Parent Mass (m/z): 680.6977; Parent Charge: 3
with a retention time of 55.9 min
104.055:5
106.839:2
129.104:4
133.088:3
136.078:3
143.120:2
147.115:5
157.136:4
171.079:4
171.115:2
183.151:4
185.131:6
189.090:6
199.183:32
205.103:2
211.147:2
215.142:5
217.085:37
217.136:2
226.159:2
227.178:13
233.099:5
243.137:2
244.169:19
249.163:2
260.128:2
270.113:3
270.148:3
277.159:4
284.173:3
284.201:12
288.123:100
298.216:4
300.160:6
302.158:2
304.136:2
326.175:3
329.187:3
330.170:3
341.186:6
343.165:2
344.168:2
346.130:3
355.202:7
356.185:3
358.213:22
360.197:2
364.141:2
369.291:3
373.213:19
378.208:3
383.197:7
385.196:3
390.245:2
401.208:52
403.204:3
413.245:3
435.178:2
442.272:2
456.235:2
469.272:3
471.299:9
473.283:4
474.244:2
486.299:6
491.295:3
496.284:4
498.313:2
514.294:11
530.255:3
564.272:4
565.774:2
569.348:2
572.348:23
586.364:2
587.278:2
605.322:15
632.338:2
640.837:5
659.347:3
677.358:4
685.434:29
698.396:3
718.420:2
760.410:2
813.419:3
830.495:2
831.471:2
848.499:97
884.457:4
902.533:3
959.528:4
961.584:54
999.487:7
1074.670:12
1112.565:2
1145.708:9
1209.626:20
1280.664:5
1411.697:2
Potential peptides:
#1 IIGLMTMAPIDADEATIHK | 99%
Precursor mass error: +13.8 ppm; Intensity explained: 18%; Bonds covered: 14 of 18; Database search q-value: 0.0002; Protein: Pyridoxal phosphate homeostasis protein (CKN69_12120, A0A7Z8G497); Location: 153-171; Organism: Carnobacterium divergens; Observed mass: 2039.071 Da; Residues the ladder does not order: L4-T6, T16-I17
Fragment ions: Imm-M at 104.055; y1-H2O at 129.104; y1 at 147.115; a2 at 199.183; b2 at 227.178; y2 at 284.173; b3 at 284.201; y6-NH3 2+ at 341.186; y4 at 498.313; y5 at 569.348; y11 2+ at 605.322; y12 2+ at 640.837; y6 at 698.396; b7 at 760.410; y7 at 813.419; y8 at 884.457; y9 at 999.487; y10 at 1112.565; y11 at 1209.626; y12 at 1280.664; y13 at 1411.697
Probably co-isolated: TDALIYLTINPK, 2+, precursor 681.40. Ions: b2 at 217.085; y2 at 244.169; b3 at 288.123; y3 at 358.213; b4 at 401.208; y4 at 471.299; b5 at 514.294; y5 at 572.348; b6 at 677.358; y6 at 685.434; y7 at 848.499; y8 at 961.584; y9 at 1074.670; y10 at 1145.708

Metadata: Sample details: material: bacterial cells; medium: meat simulation medium; time: exponential growth phase. Digested with trypsin. Spectra were recorded on Q Exactive HF-X using HCD fragmentation.